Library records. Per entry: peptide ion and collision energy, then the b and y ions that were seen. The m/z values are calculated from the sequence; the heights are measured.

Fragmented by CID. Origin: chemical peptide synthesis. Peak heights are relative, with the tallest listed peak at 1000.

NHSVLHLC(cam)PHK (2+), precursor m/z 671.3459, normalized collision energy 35
{654.339, 1000} "y5";
{598.293, 322} "b10^2+";
{1090.583, 309} "y9";
{961.467, 246} "b8";
{541.255, 243} "y4";
{904.482, 238} "y7";
{252.109, 217} "b2";
{801.437, 206} "b7";
{614.324, 205} "y10^2+";
{791.398, 199} "y6";
{1003.551, 165} "y8";
{381.224, 154} "y3";
{551.294, 150} "b5";
{545.795, 107} "y9^2+";
{438.210, 105} "b4";
{688.353, 91} "b6";
{1195.579, 75} "b10";
{529.764, 54} "b9^2+";
{339.141, 53} "b3";
{284.172, 47} "y2";
{401.222, 29} "b7^2+";
{1058.520, 26} "b9";
{481.237, 20} "b8^2+";
{502.279, 19} "y8^2+";
{276.150, 18} "b5^2+";
{396.203, 10} "y6^2+";
{327.673, 6} "y5^2+"

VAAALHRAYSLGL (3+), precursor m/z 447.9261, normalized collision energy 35
{605.838, 1000} "b12^2+";
{586.333, 196} "y11^2+";
{577.327, 152} "b11^2+";
{621.851, 122} "y12^2+";
{189.123, 61} "y2";
{520.785, 60} "b10^2+";
{563.330, 40} "b6";
{477.269, 30} "b9^2+";
{171.113, 29} "b2";
{426.271, 16} "b5";
{132.102, 16} "y1";
{623.340, 13} "y6";
{550.814, 9} "y10^2+";
{302.207, 6} "y3";
{515.296, 5} "y9^2+";
{389.239, 5} "y4";
{313.187, 4} "b4";
{779.441, 3} "y7";
{552.303, 2} "y5";
{242.150, 2} "b3";
{458.754, 2} "y8^2+";
{390.224, 1} "y7^2+";
{790.468, 1} "b8";
{360.219, 1} "b7^2+";
{282.169, 1} "b6^2+";
{953.532, 1} "b9";
{719.431, 1} "b7";
{1040.564, 1} "b10"

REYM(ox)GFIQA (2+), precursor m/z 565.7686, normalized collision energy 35
{521.245, 1000} "b8^2+";
{457.215, 674} "b7^2+";
{913.424, 598} "b7";
{800.340, 473} "b6";
{218.114, 161} "y2";
{400.673, 129} "b6^2+";
{331.198, 123} "y3";
{596.250, 61} "b4";
{535.287, 50} "y5";
{449.214, 31} "b3";
{653.271, 24} "b5";
{682.323, 19} "y6";
{478.266, 11} "y4";
{286.151, 7} "b2";
{1041.482, 6} "b8";
{845.386, 6} "y7";
{327.139, 1} "b5^2+"